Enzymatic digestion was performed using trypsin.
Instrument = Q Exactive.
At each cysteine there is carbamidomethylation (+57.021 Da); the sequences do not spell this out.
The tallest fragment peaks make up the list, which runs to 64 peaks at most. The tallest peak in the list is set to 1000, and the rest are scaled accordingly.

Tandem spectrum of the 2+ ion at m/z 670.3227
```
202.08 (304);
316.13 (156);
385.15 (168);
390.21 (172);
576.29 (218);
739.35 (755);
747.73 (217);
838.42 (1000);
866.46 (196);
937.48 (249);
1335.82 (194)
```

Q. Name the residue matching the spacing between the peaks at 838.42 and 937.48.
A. The step is 99.06; valine (V) has residue mass 99.07 and matches it.

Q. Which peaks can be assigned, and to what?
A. 390.21: y4; 576.29: y5 +W; 739.35: y6 +Y; 838.42: y7 +V; 937.48: y8 +V; 202.08: b2 +SN; 316.13: b3 +N; 385.15: b4-H2O

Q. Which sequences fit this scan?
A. SNNSVVYWGTGR
P(correct): 99%